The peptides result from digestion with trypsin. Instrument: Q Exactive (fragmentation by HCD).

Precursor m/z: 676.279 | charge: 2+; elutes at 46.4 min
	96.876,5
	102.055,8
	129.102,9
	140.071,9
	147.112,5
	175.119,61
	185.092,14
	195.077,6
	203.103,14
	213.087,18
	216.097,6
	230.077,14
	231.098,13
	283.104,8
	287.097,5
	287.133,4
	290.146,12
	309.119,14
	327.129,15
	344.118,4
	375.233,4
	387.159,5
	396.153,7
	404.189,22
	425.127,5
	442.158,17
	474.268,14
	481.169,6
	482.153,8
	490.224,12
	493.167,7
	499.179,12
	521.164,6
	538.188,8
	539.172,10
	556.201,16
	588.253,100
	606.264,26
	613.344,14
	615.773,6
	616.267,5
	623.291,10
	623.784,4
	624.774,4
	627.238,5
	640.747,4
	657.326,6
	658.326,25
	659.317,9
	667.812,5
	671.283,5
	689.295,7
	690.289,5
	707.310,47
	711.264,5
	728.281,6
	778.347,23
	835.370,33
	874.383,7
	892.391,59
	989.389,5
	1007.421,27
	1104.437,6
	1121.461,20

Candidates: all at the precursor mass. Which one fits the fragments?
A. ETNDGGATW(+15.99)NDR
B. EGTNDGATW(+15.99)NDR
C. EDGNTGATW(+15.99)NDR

The answer is ETNDGGATW(+15.99)NDR, option A. Ion matches (b and y): 11 for A, 7 for B and 7 for C.

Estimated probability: 90%
Peak labels: 102.055 = a1, 175.119 = y1, 203.103 = a2, 213.087 = b2-18, 216.097 = int. TN, 230.077 = int. ND, 231.098 = b2, 287.097 = int. NDG, 287.133 = int. GGAT, 290.146 = y2, 327.129 = b3-18, 344.118 = int. NDGG, 387.159 = y3-17, 404.189 = y3, 442.158 = b4-18, 499.179 = b5-18, 556.201 = b6-18, 588.253 = y4-18, 606.264 = y4, 627.238 = b7-18, 689.295 = y5-18, 690.289 = y5-17, 707.310 = y5, 728.281 = b8-18, 778.347 = y6, 835.370 = y7, 874.383 = y8-18, 892.391 = y8, 1007.421 = y9, 1104.437 = y10-17, 1121.461 = y10